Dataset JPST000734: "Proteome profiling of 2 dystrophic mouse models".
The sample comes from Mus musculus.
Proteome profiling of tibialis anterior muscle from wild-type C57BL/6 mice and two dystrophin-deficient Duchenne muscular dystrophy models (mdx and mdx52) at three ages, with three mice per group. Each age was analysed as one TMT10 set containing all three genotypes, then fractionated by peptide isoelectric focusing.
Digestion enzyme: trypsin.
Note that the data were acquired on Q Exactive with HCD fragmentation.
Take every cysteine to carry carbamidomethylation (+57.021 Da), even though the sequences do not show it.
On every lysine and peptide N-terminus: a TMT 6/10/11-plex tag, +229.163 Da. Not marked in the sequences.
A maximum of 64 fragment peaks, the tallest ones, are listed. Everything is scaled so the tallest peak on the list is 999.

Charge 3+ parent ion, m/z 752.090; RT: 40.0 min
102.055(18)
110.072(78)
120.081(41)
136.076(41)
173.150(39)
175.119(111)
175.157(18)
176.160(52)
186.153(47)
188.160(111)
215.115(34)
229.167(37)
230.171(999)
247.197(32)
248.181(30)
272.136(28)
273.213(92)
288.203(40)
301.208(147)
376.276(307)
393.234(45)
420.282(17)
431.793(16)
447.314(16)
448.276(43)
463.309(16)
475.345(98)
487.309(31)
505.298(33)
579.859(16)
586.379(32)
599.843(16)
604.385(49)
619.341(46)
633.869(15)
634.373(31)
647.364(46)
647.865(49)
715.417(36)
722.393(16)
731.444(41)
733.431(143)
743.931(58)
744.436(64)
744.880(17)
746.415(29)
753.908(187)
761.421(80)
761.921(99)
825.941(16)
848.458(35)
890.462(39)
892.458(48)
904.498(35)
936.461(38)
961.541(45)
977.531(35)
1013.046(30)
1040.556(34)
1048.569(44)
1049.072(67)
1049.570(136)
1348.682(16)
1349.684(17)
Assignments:
- y1 +K, 376.28
- y2 +V, 475.35
- y3 +E, 604.39
- y4 +E, 733.43
- y5 +D, 848.46
- y6 +L, 961.54
- y13^2+, 977.53
- b1 +A, 301.21
- b2 +F, 448.28
- b3 +G, 505.30
- b4 +N, 619.34
- b7 +STE, 936.46
- b8^2+ +K, 647.36
- b10^2+ +LD, 761.42
- b11^2+ +E, 825.94
- b12^2+ +E, 890.46
- y3-H2O, 586.38
- y4-H2O, 715.42
- a1, 273.21
- a2, 420.28
- p-NH3^3+, 746.42
- Imm-E, 102.06
- Imm-F, 120.08
- cleaved tag, 230.17
- b8^2+ iso1, 647.87
- b10^2+ iso1, 761.92
Suggested sequence: AFGNSTEKLDEEVK 99%
Mods: only the fixed ones
Calculated monoisotopic mass: 2253.2461 Da
Intensity explained: 60%
Bond coverage: 11 of 13
Taxon: Mus musculus
Neutral mass: 2253.248 Da
Residues whose order the peaks leave open: S5-E7